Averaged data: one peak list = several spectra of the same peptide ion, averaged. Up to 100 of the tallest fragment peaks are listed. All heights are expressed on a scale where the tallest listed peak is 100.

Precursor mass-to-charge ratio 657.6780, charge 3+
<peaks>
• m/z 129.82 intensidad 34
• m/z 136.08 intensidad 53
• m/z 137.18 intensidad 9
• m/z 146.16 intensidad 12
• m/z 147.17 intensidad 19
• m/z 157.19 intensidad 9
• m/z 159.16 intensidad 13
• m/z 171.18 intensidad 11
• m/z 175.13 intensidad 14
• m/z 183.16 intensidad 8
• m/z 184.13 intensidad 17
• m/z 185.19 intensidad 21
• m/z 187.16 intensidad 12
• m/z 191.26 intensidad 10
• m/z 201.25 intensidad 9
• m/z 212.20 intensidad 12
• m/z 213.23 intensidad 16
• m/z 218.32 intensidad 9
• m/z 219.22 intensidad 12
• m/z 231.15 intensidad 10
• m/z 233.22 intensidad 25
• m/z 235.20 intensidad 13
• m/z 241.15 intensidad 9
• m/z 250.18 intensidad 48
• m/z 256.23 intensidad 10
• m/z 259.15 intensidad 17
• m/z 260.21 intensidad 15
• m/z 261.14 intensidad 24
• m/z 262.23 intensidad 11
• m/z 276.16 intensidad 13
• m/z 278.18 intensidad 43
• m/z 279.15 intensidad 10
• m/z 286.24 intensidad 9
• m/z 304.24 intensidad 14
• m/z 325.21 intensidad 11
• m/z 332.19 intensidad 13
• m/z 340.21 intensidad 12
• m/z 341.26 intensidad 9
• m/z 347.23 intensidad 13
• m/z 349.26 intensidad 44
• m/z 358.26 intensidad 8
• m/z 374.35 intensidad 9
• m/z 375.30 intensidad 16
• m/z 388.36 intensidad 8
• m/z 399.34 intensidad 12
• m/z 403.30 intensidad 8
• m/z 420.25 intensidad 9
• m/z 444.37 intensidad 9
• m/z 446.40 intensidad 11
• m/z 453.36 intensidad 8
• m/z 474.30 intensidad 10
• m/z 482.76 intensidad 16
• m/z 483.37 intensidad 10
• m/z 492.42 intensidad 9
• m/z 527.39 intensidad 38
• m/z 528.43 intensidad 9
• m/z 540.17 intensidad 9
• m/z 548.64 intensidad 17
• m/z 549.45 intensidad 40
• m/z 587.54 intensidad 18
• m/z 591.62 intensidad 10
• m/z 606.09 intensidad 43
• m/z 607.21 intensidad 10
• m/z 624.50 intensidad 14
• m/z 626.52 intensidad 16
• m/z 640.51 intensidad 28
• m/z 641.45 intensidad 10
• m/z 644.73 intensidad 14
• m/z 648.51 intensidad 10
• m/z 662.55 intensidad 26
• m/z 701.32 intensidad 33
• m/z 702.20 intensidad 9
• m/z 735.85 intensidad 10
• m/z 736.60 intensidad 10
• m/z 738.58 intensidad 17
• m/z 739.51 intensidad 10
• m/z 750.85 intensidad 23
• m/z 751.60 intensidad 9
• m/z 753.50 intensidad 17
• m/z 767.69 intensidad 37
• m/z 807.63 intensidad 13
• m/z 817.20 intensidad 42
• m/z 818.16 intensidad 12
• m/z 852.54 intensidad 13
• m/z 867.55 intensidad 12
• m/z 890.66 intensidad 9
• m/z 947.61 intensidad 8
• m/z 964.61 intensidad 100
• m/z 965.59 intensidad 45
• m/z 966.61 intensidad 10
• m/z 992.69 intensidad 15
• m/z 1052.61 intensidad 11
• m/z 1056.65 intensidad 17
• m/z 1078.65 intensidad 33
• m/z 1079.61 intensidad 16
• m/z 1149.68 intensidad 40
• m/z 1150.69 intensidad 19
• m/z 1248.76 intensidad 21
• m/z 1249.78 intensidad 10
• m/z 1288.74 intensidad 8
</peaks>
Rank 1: NYAAFGVVANPNLLGAHSR
P(correct): 99%
Modified residues: none | Formula: C88H135N27O25 | Calculated mass: 1970.0122 Da | Matched intensity: 40% | Bond coverage: 15 of 18 | Stretches of unproven order: N1-Y2, F5-V7
Labelled peaks:
mz,ion
175.13,y1
262.23,y2
399.34,y3
527.39,y5
640.51,y6
753.50,y7
867.55,y8
964.61,y9
482.76,y9^2+
1078.65,y10
1149.68,y11
1248.76,y12
278.18,b2
349.26,b3
420.25,b4
751.60,b15^2+
157.19,y1-18
261.14,b2-17
332.19,b3-17
250.18,a2
136.08,immonium Y
528.43,y5 isotope
641.45,y6 isotope
965.59,y9 isotope
1079.61,y10 isotope
1150.69,y11 isotope
1249.78,y12 isotope

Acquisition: Organism: Zea mays. Fragmentation mode: HCD. The fragment scans are low resolution (about ±0.5 m/z).